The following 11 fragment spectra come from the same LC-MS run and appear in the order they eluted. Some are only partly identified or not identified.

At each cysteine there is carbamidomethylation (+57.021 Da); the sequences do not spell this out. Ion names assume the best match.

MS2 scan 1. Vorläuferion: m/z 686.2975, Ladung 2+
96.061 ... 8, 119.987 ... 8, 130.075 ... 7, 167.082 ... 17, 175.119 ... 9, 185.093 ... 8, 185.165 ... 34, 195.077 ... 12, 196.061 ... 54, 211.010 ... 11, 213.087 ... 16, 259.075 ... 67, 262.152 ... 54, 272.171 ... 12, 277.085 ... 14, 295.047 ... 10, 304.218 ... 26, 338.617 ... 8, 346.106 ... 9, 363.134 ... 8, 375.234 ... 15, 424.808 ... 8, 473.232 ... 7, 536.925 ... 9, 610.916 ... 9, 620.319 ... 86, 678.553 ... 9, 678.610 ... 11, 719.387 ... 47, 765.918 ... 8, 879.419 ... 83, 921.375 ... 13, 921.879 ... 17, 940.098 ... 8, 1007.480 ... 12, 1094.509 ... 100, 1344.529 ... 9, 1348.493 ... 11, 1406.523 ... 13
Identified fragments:
175.119  y1
262.152  y2
375.234  y3
620.319  y5
719.387  y6
879.419  y7
1007.480  y8
1094.509  y9
277.085  b2
213.087  b2-CH4SO
259.075  b2-H2O
346.106  b3-H2O
363.134  M[Oxidation]SQ internal
Possible sequences:
* EM[Oxidation]SQCVNMISR at M+1	99%
Bond coverage: 8 of 10 | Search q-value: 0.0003 | Precursor neutral mass: 1370.580 Da (M+1 peak)

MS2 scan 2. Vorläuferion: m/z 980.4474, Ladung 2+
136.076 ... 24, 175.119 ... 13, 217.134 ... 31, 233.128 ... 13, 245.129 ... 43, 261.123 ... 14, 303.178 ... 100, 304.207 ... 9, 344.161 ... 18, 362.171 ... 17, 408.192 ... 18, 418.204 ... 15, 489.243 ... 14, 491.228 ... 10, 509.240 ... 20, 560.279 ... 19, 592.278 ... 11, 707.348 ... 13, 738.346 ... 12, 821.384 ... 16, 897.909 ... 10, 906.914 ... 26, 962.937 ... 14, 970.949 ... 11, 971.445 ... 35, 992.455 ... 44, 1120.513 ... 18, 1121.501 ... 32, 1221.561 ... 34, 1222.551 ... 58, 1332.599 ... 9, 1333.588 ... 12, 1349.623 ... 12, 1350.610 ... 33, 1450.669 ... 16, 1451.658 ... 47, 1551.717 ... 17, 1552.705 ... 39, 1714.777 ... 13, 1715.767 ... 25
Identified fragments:
175.119  y1
303.178  y2
418.204  y3
489.243  y4
560.279  y5
707.348  y6
821.384  y7
992.455  y9
1121.501  y10
1222.551  y11
1350.610  y12
1451.658  y13
1552.705  y14
1715.767  y15
906.914  y16²⁺
245.129  b2
408.192  b3
509.240  b4
738.346  b6
1332.599  y12-H2O
1333.588  y12-NH3
897.909  y16-H2O²⁺
491.228  b4-H2O
592.278  b5-H2O
217.134  a2
971.445  prec-H2O²⁺
233.128  PY-CO internal
261.123  PY internal
344.161  PYT-H2O internal
362.171  PYT internal
136.076  immonium Y
Possible sequences:
* FPYTTQTQ[Deamidated]GNNFAADQR	95%
Error: +2.2 ppm | Bond coverage: 15 of 16 | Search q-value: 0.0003 | Precursor neutral mass: 1958.880 Da

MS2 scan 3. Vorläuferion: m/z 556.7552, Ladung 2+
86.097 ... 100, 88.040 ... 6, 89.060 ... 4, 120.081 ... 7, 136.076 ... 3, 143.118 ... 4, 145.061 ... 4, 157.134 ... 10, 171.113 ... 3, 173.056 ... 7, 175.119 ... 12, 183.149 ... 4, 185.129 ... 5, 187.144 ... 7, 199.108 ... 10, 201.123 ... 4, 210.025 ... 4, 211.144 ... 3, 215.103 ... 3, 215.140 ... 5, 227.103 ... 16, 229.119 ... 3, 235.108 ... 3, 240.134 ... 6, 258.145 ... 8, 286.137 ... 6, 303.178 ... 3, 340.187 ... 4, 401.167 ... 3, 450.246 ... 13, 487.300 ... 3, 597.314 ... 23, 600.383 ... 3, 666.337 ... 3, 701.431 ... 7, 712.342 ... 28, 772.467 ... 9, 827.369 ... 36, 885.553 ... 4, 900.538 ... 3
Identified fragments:
175.119  y1
303.178  y2
450.246  y3
597.314  y4
712.342  y5
827.369  y6
173.056  b2
286.137  b3
401.167  b4
88.040  a1
145.061  a2
258.145  a3
143.118  GL-CO internal
171.113  GL internal
201.123  LD-CO internal
229.119  LD internal
86.097  immonium L/I
120.081  immonium F
Possible sequences:
* DGLDN[Deamidated]FFQR	99%
Error: +2.2 ppm | Bond coverage: 7 of 8 | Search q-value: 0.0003 | Precursor neutral mass: 1111.496 Da

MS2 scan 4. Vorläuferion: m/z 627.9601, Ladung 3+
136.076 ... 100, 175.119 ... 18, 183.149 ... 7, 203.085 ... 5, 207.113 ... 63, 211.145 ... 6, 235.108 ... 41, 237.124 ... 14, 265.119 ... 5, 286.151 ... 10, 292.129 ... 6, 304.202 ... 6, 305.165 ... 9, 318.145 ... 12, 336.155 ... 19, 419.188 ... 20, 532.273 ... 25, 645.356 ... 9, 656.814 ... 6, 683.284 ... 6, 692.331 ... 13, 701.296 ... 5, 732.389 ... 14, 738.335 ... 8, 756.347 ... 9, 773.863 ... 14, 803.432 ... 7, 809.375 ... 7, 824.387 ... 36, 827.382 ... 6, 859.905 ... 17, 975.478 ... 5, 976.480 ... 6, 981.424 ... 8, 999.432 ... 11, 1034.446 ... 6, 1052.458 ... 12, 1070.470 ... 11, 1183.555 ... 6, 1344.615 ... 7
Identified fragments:
175.119  y1
419.188  y3
532.273  y4
645.356  y5
732.389  y6
803.432  y7
656.814  y12²⁺
692.331  y13²⁺
773.863  y14²⁺
824.387  y15²⁺
859.905  y16²⁺
235.108  b2
336.155  b3
701.296  b6
286.151  y2-H2O
318.145  b3-H2O
683.284  b6-H2O
207.113  a2
203.085  AM internal
237.124  TY-CO internal
265.119  TY internal
136.076  immonium Y
Possible sequences:
* YATYAMLAGDASILDER with a sodium ion in place of a proton (+21.982 Da); the site is not settled	90%
Precursor neutral mass: 1880.858 Da

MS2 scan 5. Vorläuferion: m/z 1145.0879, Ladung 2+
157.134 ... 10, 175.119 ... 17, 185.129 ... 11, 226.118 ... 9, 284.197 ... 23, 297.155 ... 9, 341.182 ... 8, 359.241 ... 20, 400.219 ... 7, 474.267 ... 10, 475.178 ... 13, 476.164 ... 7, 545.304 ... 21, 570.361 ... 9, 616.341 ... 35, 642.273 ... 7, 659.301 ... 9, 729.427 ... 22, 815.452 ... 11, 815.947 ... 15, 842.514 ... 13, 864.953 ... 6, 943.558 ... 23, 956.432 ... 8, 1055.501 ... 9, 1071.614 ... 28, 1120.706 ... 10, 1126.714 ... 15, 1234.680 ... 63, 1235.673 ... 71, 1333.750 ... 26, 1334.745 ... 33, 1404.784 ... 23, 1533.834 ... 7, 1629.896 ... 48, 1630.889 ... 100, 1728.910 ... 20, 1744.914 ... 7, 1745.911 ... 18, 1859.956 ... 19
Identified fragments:
175.119  y1
359.241  y3
474.267  y4
545.304  y5
616.341  y6
729.427  y7
842.514  y8
943.558  y9
1071.614  y10
1234.680  y11
1333.750  y12
1404.784  y13
1533.834  y14
1630.889  y15
815.947  y15²⁺
1745.911  y16
1859.956  y17
185.129  b2
659.301  b7
956.432  b10
1055.501  b11
864.953  y16-NH3²⁺
341.182  b4-H2O
642.273  b7-NH3
157.134  a2
1235.673  y11 13C
1334.745  y12 13C
Possible sequences:
* AISSANDPQ[Deamidated]AVYQTLLAADALR	95%
Error: -1.6 ppm | Bond coverage: 17 of 21 | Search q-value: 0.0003 | Precursor neutral mass: 2288.161 Da

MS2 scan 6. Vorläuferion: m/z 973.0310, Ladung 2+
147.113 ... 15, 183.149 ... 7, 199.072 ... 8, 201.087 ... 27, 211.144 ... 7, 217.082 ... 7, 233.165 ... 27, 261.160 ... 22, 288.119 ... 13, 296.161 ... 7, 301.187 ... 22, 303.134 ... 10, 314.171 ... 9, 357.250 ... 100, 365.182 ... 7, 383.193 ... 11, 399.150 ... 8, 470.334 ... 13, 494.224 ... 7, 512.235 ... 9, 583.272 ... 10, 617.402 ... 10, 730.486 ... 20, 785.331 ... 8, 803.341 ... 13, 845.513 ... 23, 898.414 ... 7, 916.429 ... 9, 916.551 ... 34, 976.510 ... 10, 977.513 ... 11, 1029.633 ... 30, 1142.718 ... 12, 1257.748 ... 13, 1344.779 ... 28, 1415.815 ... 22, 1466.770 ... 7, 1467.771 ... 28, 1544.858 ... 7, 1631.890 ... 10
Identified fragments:
147.113  y1
357.250  y3
470.334  y4
617.402  y5
730.486  y6
845.513  y7
916.551  y8
1029.633  y9
1142.718  y10
1257.748  y11
1344.779  y12
1415.815  y13
1544.858  y14
1631.890  y15
201.087  b2
314.171  b3
803.341  b8
916.429  b9
296.161  b3-H2O
383.193  b4-H2O
512.235  b5-H2O
583.272  b6-H2O
785.331  b8-H2O
898.414  b9-H2O
183.149  IP-CO internal
199.072  SE-H2O internal
211.144  IP internal
217.082  SE internal
233.165  LF-CO internal
261.160  LF internal
288.119  SEA internal
Possible sequences:
* EALSEASDIIAN[Deamidated]LFIPLK	99%
Error: +1.0 ppm | Bond coverage: 15 of 17 | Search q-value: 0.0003 | Precursor neutral mass: 1944.047 Da

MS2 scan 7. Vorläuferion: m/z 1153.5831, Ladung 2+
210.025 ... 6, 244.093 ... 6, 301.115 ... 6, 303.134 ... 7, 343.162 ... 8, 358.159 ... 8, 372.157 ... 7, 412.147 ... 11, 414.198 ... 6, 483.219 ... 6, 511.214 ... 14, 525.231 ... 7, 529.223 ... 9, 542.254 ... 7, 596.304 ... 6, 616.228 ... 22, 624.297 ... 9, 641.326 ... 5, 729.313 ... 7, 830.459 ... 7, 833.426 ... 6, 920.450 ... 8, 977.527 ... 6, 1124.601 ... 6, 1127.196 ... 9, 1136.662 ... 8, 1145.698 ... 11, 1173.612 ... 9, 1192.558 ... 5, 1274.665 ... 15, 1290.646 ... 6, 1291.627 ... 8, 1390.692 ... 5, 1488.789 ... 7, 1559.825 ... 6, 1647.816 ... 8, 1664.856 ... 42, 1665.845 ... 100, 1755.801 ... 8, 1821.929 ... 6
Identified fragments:
830.459  y7
977.527  y8
1124.601  y9
1665.845  y14
833.426  y14²⁺
1821.929  y16
414.198  b4
542.254  b6
641.326  b7
1647.816  y14-H2O
525.231  b6-NH3
624.297  b7-NH3
244.093  DAG internal
301.115  AND internal
343.162  DAGV internal
Possible sequences:
* IANDAGVPTLN[Deamidated]DFFNLEVVEK	80%
Precursor neutral mass: 2305.152 Da

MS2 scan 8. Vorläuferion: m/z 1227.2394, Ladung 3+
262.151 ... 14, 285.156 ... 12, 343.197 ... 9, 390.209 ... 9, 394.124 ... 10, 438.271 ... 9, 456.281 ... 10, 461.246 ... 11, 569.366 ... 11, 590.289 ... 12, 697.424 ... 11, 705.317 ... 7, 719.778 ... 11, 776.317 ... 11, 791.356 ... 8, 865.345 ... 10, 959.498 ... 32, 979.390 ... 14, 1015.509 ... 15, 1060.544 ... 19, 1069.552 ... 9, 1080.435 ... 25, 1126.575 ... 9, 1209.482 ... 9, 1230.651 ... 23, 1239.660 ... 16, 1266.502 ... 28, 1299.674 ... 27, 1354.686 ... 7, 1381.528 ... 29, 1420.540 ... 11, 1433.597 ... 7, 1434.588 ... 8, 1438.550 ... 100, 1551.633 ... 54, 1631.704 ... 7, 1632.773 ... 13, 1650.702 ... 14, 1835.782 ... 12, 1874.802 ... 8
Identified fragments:
262.151  y2
390.209  y3
461.246  y4
590.289  y5
705.317  y6
865.345  y7
979.390  y8
1080.435  y9
1209.482  y10
1266.502  y11
1381.528  y12
1438.550  y13
719.778  y13²⁺
1551.633  y14
776.317  y14²⁺
1650.702  y15
1835.782  y17
343.197  b3
456.281  b4
569.366  b5
697.424  b6
1069.552  b9
1126.575  b10
1239.660  b11
1354.686  b12
1632.773  b14
1420.540  y13-H2O
438.271  b4-H2O
285.156  VNA internal
394.124  DYD internal
Possible sequences:
* LQTLLQDEQGIDYDLVNAVLGN[Deamidated]GETNCDEAQSR	99%
Error: +0.2 ppm | Bond coverage: 24 of 32 | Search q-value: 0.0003 | Precursor neutral mass: 3678.696 Da

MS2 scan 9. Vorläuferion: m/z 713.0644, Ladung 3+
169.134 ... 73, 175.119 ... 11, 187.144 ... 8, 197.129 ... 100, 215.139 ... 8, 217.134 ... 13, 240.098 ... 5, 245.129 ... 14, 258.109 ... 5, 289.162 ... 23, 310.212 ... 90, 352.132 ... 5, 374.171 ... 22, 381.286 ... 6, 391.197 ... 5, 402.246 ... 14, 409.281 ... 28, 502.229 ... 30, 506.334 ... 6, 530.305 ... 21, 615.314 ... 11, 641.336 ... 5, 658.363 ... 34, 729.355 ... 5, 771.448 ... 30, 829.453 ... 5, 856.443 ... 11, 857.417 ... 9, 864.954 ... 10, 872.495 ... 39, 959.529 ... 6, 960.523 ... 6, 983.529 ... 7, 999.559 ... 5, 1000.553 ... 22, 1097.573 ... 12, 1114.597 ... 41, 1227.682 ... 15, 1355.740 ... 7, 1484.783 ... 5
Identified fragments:
175.119  y1
289.162  y2
402.246  y3
530.305  y4
658.363  y5
771.448  y6
872.495  y7
1000.553  y8
1114.597  y9
1227.682  y10
1355.740  y11
1484.783  y12
864.954  y14²⁺
197.129  b2
310.212  b3
409.281  b4
506.334  b5
641.336  y5-NH3
983.529  y8-NH3
1097.573  y9-NH3
856.443  y14-NH3²⁺
169.134  a2
381.286  a4
187.144  TL-CO internal
215.139  TL internal
217.134  PF-CO internal
240.098  EQ-H2O internal
245.129  PF internal
258.109  EQ internal
374.171  PFE internal
502.229  PFEQ internal
615.314  PFEQL internal
729.355  PFEQLN internal
Possible sequences:
* [Delta:H(2)C(2)]-AVIVPFEQLNQTLQQINR	85%
Error: +1.0 ppm | Bond coverage: 16 of 17 | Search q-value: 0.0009 | Precursor neutral mass: 2136.171 Da

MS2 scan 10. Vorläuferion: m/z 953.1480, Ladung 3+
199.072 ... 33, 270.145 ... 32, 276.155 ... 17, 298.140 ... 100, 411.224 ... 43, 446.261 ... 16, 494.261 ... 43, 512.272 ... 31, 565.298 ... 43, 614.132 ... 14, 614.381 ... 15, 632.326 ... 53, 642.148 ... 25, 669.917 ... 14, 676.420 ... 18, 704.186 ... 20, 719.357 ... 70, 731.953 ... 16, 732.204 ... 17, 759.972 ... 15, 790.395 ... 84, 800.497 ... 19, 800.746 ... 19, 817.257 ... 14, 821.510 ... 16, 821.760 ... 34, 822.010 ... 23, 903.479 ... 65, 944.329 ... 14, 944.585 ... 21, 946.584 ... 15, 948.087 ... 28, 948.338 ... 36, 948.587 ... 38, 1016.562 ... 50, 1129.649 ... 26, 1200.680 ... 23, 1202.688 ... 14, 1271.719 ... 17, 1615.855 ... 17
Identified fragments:
276.155  y2
446.261  y4
632.326  y6
719.357  y7
790.395  y8
903.479  y9
1016.562  y10
1129.649  y11
1200.680  y12
1271.719  y13
1615.855  y17
199.072  b2
298.140  b3
411.224  b4
512.272  b5
494.261  b5-H2O
565.298  b6-H2O
270.145  a3
Possible sequences:
* [Delta:H(2)C(2)]-DGVLTAGNCSQITDGAAALLLASGEAVEK	90%
Error: +1.6 ppm | Bond coverage: 15 of 28 | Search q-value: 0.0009 | Precursor neutral mass: 2856.422 Da

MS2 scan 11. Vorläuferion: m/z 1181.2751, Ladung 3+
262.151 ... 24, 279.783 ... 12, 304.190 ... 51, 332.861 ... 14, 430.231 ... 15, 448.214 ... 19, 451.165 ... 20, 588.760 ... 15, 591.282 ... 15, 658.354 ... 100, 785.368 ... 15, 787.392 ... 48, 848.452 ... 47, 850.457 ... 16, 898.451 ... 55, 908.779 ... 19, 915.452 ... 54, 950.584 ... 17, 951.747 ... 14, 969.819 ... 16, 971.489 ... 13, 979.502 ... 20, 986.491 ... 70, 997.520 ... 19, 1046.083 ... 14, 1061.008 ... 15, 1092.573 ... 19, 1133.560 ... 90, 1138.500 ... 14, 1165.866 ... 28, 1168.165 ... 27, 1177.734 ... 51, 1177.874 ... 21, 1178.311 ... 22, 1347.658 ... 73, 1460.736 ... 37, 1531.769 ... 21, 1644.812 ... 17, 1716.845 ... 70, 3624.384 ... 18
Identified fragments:
262.151  y2
448.214  y4
658.354  y6
787.392  y7
915.452  y8
986.491  y9
1133.560  y10
1347.658  y12
1460.736  y13
1531.769  y14
1716.845  y17
979.502  y19²⁺
785.368  b8
898.451  b9
997.520  b10
Possible sequences:
* GGIIDEEALVTAIETAQIGGAALDVFAQEPLGESR at M+1	90%
Bond coverage: 15 of 34 | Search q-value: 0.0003 | Precursor neutral mass: 3540.803 Da (M+1 peak)

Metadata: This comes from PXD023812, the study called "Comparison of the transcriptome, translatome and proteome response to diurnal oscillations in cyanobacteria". Biological source: Synechocystis sp. PCC 6803 substr. GT-I. Sample details: strain: PCC 6803 substrain GT-I; material: cells; medium: BG-11; setting: turbidostat photobioreactor, artificial day-night light regime, 7% CO2. The digest was prepared with trypsin. Instrument: Q Exactive HF; fragmentation: HCD.